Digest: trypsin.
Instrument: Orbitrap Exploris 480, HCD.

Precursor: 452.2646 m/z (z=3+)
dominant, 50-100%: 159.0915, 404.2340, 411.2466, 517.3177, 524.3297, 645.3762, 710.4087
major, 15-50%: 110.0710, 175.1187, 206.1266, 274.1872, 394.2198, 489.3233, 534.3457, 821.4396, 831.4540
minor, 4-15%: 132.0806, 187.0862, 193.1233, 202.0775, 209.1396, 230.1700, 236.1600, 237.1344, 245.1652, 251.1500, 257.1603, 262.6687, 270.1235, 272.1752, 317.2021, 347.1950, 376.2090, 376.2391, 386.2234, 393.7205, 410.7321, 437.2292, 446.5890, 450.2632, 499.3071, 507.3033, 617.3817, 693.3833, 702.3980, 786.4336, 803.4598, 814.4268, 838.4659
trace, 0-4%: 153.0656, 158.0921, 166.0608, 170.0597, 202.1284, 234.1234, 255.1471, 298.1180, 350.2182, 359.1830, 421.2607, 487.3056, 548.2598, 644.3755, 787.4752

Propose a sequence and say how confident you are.
[+229.1629]-SSIQWIHVR
Est. probability: 0.99

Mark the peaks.
110.0710 -> H immonium, 158.0921 -> y1-NH3, 159.0915 -> W immonium, 175.1187 -> y1, 206.1266 -> y3(2+), 209.1396 -> internal-HV-CO, 230.1700 -> tag ion, 237.1344 -> internal-HV, 251.1500 -> internal-IH, 257.1603 -> y2-NH3, 262.6687 -> y4(2+), 274.1872 -> y2, 317.2021 -> b1, 347.1950 -> y5-NH3(2+), 350.2182 -> internal-IHV, 376.2391 -> a2, 386.2234 -> b2-H2O, 394.2198 -> y3-NH3, 404.2340 -> b2, 411.2466 -> y3, 437.2292 -> internal-WIH, 446.5890 -> precursor-NH3(3+), 489.3233 -> a3, 499.3071 -> b3-H2O, 507.3033 -> y4-NH3, 517.3177 -> b3, 524.3297 -> y4, 617.3817 -> a4, 645.3762 -> b4, 693.3833 -> y5-NH3, 710.4087 -> y5, 803.4598 -> a5, 814.4268 -> b5-NH3, 821.4396 -> y6-NH3, 831.4540 -> b5, 838.4659 -> y6

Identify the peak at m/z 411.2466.
The annotation at m/z 411.2466 is y3, which stands for the last 3 residues (HVR), charge 1+.